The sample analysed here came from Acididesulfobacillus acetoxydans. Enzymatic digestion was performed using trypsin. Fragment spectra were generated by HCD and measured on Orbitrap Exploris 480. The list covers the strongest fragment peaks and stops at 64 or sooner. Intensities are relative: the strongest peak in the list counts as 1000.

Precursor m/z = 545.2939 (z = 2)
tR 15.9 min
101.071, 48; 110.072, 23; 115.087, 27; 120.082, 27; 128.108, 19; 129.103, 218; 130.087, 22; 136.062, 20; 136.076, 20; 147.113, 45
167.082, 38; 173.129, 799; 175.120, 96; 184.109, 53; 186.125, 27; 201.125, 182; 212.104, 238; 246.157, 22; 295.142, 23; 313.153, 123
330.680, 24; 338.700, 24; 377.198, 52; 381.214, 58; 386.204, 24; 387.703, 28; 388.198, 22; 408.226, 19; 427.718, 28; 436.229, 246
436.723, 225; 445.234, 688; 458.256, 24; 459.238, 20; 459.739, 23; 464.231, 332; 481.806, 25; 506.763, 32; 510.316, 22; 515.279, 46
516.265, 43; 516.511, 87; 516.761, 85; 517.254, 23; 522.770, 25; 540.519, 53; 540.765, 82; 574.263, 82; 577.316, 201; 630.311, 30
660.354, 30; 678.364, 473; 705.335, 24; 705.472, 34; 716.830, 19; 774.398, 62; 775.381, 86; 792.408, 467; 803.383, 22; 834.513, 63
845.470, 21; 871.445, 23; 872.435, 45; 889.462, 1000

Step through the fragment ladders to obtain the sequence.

The precursor has m/z 545.2939 and charge 2+, which gives a neutral mass of 1088.573 Da.

The y ladder begins at 19.018 (water plus a proton) and is read from the C-terminus:
y1 175.120: +156.102 = R
y2 246.157: +71.037 = A
y3 377.198: +131.041 = M
y4 464.231: +87.033 = S
y5 577.316: +113.085 = L/I
y6 678.364: +101.048 = T
y7 792.408: +114.044 = N
y8 889.462: +97.054 = P
Mass difference, last y ion to MH+: 200.12 = a gap (could be L/I + S, or T + V, in either order)

From these steps alone: [gap 200.12]PNTLSMAR. Leu and Ile weigh the same, so both are written L.

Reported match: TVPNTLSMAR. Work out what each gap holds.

200.12: TV, 200.116 by calculation
Its calculated mass is 1088.565 Da, and the precursor gives 1088.573.

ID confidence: confident
Peaks accounted for: a2 = 173.129; y1 = 175.120; internal-PN-CO = 184.109; b2 = 201.125; internal-PN = 212.104; y2 = 246.157; internal-PNT-H2O = 295.142; internal-PNT = 313.153; y6-H2O²⁺ = 330.680; y3 = 377.198; y7-H2O²⁺ = 387.703; y7-NH3²⁺ = 388.198; y8-H2O²⁺ = 436.229; y8-NH3²⁺ = 436.723; y8²⁺ = 445.234; y4 = 464.231; y5 = 577.316; y6-H2O = 660.354; y6 = 678.364; y7-H2O = 774.398; y7-NH3 = 775.381; y7 = 792.408; y8-H2O = 871.445; y8-NH3 = 872.435; y8 = 889.462